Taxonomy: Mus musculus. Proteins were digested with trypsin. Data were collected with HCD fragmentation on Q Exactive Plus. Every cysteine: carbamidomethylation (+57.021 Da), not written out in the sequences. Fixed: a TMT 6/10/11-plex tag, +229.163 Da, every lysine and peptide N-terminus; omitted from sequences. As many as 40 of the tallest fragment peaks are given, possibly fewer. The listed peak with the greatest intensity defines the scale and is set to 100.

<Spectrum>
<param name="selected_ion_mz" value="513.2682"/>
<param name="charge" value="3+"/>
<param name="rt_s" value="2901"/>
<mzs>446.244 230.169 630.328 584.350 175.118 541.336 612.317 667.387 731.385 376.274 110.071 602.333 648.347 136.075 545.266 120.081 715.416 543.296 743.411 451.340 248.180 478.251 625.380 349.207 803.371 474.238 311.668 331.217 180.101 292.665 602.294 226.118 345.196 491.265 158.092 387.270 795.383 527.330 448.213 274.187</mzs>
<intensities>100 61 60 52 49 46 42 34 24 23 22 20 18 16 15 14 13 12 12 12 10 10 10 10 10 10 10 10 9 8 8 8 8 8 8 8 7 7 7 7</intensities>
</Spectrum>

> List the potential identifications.
TDPSIM(+15.99)GGM(+15.99)IVR
How sure: high, 99%

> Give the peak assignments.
{"y1": 175.118, "y2": 274.187, "y3": 387.270, "y6": 648.347, "y7": 795.383, "b1": 331.217, "b2": 446.244, "b3": 543.296, "b4": 630.328, "b5": 743.411, "y1-NH3": 158.092, "y5-CH4SO": 527.330, "y6-CH4SO": 584.350, "y7-CH4SO": 731.385, "b4-H2O": 612.317, "a4": 602.333, "a5": 715.416, "intact tag": 230.169}

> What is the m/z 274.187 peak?
m/z 274.187 is labelled y2, which refers to the last 2 residues (VR), charge 1+.

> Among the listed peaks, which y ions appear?
y1, y2, y3, y6 and y7.

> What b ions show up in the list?
b1, b2, b3, b4 and b5.